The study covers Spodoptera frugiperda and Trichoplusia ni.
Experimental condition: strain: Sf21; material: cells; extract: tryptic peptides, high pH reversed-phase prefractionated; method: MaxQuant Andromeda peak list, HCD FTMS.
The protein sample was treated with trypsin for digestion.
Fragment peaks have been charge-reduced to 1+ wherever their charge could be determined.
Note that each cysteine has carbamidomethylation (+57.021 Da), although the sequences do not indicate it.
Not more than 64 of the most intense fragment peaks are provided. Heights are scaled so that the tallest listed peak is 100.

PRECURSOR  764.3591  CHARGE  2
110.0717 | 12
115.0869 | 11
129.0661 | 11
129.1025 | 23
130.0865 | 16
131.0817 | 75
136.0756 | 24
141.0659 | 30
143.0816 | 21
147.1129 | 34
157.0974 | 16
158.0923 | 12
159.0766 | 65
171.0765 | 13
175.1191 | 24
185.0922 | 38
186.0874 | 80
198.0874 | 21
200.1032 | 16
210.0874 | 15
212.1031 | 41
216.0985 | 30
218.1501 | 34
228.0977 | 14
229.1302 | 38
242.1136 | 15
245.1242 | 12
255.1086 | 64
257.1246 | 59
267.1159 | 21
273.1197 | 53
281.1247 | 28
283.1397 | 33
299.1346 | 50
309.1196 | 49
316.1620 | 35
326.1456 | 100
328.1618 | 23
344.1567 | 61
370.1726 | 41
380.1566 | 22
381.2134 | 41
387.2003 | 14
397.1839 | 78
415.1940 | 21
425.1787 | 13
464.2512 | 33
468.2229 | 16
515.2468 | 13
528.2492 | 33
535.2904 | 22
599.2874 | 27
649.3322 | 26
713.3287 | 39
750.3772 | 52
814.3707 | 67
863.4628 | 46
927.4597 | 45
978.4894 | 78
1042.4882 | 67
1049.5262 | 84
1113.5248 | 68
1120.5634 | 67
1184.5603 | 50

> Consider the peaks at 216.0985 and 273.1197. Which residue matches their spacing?
The spacing comes out at 57.0212. That corresponds to glycine (G), residue mass 57.0215.

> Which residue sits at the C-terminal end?
K = lysine.

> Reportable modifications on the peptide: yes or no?
Yes. On the peptide: oxidation on M13.

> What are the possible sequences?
{"SAGGAAADLTNAM(+15.99)YAK": "confident, 99%"}

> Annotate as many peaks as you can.
326.1456 b5-H2O, 1049.5262 y10-CH4SO, 186.0874 NA internal, 978.4894 y9-CH4SO, 397.1839 b6-H2O, 131.0817 a2, 1113.5248 y10, 1042.4882 y9, 1120.5634 y11-CH4SO, 814.3707 y7, 159.0766 b2, 255.1086 b4-H2O, 344.1567 b5, 257.1246 AGGA internal, 273.1197 b4, 750.3772 y7-CH4SO, 1184.5603 y11, 863.4628 y8-CH4SO, 927.4597 y8, 381.2134 y3, 713.3287 y6, 316.1620 a5, 218.1501 y2, 147.1129 y1, 464.2512 y4-CH4SO, 528.2492 y4, 216.0985 b3, 141.0659 b2-H2O, 599.2874 y5, 649.3322 y6-CH4SO, 136.0756 imm. Y, 129.1025 y1-H2O, 535.2904 y5-CH4SO, 198.0874 b3-H2O, 415.1940 b6, 143.0816 AA internal, 468.2229 b7-H2O, 200.1032 GAA internal, 130.0865 y1-NH3, 387.2003 a6, 245.1242 a4, 158.0923 NA-CO internal, 129.0661 AG internal, 115.0869 AA-CO internal

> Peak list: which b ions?
b2, b3, b4, b5 and b6.

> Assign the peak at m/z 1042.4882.
The peak at m/z 1042.4882 is y9: the last 9 residues (DLTNAMYAK), charge 1+.